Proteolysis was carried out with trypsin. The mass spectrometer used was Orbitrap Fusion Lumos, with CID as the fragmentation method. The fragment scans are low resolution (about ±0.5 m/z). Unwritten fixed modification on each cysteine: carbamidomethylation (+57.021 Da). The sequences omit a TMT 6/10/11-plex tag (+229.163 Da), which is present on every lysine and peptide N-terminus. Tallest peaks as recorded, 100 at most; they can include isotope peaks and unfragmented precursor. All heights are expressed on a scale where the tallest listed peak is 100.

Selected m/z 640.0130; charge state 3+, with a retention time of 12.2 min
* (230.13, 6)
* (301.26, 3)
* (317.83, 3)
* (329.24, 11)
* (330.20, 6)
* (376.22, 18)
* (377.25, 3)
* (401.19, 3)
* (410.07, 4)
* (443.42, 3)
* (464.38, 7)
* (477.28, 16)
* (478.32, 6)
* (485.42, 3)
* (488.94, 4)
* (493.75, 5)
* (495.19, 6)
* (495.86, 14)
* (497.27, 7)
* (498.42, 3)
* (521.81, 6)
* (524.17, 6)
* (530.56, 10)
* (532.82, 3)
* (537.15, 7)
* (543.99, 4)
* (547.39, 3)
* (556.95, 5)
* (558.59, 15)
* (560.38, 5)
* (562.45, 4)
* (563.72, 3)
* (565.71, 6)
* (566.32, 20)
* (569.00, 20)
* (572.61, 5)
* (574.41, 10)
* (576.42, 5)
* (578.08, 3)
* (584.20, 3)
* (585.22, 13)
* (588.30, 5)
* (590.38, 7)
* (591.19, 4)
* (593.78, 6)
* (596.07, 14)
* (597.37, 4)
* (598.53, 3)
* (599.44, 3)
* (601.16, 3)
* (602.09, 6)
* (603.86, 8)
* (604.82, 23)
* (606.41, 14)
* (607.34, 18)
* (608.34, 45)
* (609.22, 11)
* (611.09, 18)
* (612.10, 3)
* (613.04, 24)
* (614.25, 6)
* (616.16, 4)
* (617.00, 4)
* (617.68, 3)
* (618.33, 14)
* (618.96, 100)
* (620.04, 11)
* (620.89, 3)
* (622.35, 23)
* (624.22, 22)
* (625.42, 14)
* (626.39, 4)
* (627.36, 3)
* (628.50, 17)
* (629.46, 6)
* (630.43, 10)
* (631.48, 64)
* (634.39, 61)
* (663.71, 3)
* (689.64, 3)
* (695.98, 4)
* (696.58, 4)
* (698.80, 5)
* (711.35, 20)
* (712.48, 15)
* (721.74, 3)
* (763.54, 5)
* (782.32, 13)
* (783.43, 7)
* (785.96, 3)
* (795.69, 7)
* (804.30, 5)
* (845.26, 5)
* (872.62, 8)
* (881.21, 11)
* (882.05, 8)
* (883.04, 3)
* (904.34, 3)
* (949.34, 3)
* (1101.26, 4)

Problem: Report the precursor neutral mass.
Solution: It comes to 1917.017 Da, via (m/z − 1.00728) × 3.

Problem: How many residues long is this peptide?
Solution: Residues: 14.

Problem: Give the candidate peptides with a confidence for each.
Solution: VPAHPSGNM[Oxidation]ASFTK, probability 99%

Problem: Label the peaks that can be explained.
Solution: 329.24 [b1], 376.22 [y1], 377.25 [y1 13C], 477.28 [y2], 478.32 [y2 13C], 495.19 [b8²⁺], 497.27 [b3], 498.42 [b3 13C], 530.56 [y13³⁺], 569.00 [b9²⁺], 585.22 [y9-H2O²⁺], 606.41 [y3-H2O or a4], 607.34 [y3-NH3], 624.22 [y3], 711.35 [y4], 782.32 [y5], 783.43 [y5 13C]

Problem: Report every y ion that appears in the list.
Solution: y1, y2, y3, y4, y5 and y13.

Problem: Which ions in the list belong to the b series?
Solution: b1, b3, b8 and b9.

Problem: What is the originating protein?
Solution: Retinoic acid receptor RXR-alpha (Rxra, P28700), residues 124 to 137.